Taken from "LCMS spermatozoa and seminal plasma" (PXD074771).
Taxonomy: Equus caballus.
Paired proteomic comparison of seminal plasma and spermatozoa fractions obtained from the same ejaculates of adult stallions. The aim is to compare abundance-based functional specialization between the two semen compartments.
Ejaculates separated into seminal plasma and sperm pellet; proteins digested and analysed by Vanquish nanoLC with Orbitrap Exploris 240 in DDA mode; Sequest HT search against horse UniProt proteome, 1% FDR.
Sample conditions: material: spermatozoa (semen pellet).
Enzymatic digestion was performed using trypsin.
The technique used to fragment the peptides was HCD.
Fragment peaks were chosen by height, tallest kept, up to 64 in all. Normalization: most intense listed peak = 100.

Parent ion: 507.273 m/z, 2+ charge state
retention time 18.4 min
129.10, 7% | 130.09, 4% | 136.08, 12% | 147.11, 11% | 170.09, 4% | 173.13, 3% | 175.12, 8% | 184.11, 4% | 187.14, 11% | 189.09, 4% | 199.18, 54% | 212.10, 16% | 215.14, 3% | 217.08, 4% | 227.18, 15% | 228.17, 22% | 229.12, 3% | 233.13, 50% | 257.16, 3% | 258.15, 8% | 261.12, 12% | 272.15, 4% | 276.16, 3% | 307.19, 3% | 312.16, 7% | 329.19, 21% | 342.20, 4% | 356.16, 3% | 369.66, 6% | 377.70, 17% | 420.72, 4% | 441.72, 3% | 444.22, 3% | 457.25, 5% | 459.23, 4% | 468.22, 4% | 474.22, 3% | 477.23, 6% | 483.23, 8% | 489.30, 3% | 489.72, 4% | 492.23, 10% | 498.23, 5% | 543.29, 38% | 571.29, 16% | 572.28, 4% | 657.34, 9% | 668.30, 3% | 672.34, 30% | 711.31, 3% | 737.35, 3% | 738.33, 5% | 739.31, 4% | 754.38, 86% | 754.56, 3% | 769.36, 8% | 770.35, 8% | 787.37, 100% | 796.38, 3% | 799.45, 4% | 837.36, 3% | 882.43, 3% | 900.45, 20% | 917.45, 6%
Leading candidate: LLDTNQPGR, near certain, 99%
Modified residues: none
Theoretical neutral mass: 1012.5302 Da
Cleavages seen: 7 of 8
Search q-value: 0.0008
Protein match: Hormone-sensitive lipase (LIPE, A0A5F5PSX1)
Taxon: Equus caballus
Precursor neutral mass: 1012.531 Da
Order not shown by the fragments: P7-G8
Peaks accounted for:
787.37	y7
199.18	a2
672.34	y6
329.19	y3
900.45	y8
571.29	y5
227.18	b2
769.36	y7-H2O
175.12	y1
312.16	y3-NH3
457.25	y4
342.20	b3
217.08	int DT
189.09	int DT-CO
441.72	y8-H2O²⁺
229.12	int LD